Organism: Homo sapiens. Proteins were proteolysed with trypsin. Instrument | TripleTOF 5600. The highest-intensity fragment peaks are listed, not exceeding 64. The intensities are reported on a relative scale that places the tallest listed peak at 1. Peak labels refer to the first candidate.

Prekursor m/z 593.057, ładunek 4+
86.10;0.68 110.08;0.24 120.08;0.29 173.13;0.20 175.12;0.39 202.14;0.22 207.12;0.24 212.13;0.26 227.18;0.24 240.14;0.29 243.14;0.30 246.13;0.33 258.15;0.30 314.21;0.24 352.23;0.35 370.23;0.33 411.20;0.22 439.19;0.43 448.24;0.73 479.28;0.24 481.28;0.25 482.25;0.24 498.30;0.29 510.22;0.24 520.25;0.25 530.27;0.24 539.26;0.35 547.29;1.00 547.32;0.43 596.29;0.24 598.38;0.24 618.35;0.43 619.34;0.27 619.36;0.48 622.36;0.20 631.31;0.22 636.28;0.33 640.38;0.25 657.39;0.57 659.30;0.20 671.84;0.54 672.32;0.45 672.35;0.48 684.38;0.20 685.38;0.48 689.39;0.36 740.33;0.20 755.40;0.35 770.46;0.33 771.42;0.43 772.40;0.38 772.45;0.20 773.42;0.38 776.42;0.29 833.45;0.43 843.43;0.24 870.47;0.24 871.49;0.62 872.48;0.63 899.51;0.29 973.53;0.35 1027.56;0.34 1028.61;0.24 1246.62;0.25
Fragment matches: 175.12 = y_1 +R; 448.24 = y_3 +C(cam)L; 547.29 = y_4 +V; 618.35 = y_5 +A; 689.39 = y_6 +A; 776.42 = y_7 +S; 833.45 = y_8 +G; 671.84 = y_13++; 657.39 = b_5; 770.46 = b_6 +L; 899.51 = b_7 +E; 1027.56 = b_8 +Q; 530.27 = y_4-NH3; 672.35 = y_6-NH3; 240.14 = b_2-NH3; 352.23 = b_3-H2O; 439.19 = PPDE internal; 510.22 = PPDEA internal; 86.10 = immonium L/I
Top candidate: KQIWTLEQPPDEAGSAAVC(cam)LR
Est. probability: 90%
Elemental formula: C103H165N29O33S
Theoretical neutral mass: 2368.1845 Da
Protein match: Fascin (FSCN1, Q16658)